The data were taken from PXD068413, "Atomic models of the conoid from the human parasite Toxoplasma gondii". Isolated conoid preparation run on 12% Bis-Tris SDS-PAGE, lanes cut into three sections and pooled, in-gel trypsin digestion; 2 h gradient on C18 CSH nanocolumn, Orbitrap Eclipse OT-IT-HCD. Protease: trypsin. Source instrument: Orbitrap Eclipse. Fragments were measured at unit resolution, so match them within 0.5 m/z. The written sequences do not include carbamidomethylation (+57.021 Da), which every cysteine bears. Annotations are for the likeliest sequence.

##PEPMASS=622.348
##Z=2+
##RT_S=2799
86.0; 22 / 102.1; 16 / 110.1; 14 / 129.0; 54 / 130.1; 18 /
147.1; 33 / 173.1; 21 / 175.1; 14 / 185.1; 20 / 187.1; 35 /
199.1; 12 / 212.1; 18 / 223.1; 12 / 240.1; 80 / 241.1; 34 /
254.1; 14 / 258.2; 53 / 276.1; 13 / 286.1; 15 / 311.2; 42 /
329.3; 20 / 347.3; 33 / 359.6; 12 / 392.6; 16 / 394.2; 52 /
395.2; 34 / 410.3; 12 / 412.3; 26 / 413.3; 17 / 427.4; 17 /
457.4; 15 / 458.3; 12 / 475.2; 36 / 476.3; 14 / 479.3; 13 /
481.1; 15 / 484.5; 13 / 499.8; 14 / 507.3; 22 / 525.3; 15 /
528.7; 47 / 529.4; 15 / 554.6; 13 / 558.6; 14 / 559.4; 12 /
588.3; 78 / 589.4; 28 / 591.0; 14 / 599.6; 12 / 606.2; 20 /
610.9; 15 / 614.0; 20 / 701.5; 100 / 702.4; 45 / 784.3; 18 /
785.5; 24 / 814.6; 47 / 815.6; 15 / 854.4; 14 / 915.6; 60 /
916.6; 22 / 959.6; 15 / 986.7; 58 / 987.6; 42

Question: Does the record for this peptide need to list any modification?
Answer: Negative.

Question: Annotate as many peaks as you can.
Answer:
m/z 147.1: y1
m/z 347.3: y3
m/z 475.2: y4
m/z 588.3: y5
m/z 701.5: y6
m/z 814.6: y7
m/z 915.6: y8
m/z 986.7: y9
m/z 258.2: b2
m/z 329.3: b3
m/z 240.1: b2-H2O
m/z 311.2: b3-H2O
m/z 412.3: b4-H2O
m/z 525.3: b5-H2O
m/z 102.1: a1
m/z 476.3: y4 iso1
m/z 589.4: y5 iso1
m/z 702.4: y6 iso1
m/z 815.6: y7 iso1
m/z 916.6: y8 iso1
m/z 987.6: y9 iso1

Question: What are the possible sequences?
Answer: EQATLLLQAEK
ID confidence: very high, 99%

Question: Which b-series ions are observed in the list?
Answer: b2 and b3.

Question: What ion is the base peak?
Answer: The peak at m/z 701.5 is y6: the last 6 residues (LLQAEK), charge 1+.

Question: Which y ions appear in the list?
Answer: y1, y3, y4, y5, y6, y7, y8 and y9.

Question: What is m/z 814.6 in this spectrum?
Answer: m/z 814.6 corresponds to y7, i.e. the last 7 residues (LLLQAEK), charge 1+.